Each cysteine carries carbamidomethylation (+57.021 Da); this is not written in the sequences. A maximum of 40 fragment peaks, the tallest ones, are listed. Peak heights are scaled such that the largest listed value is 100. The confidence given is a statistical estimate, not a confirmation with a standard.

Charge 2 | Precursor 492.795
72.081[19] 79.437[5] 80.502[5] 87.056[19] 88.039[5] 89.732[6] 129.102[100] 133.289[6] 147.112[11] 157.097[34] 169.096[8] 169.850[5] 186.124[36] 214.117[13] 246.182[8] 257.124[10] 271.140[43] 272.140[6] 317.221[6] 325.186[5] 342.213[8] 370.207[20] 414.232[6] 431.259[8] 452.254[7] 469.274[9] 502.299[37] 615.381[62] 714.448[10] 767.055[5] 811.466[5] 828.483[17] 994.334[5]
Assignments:
129.102: a2
615.381: y6
271.140: b3
502.299: y5
186.124: int. VN-CO
157.097: b2
370.207: b4
72.081: V immonium
87.056: N immonium
828.483: y8
214.117: int. VN
147.112: y1
257.124: int. ANA
714.448: y7
342.213: a4
431.259: y4
246.182: y2
317.221: y3
414.232: y4-NH3
811.466: y8-NH3
Proposed peptides:
1. GVNVLANAVK - near certain
PTMs: none
Elemental formula: C43H77N13O13
Explained intensity: 86%
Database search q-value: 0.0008
Neutral mass: 983.575 Da
Order taken from the database: G1-V2

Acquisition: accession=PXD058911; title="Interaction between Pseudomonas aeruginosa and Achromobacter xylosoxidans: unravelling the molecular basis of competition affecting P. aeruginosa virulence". Species in the dataset: Pseudomonas aeruginosa and Achromobacter xylosoxidans. Proteins were run briefly into SDS-PAGE, excised as a single band, trypsin-digested, and the peptides analysed label-free by LC-MS/MS on a Q Exactive HF. The protease used was trypsin. The peptides were measured on Q Exactive HF.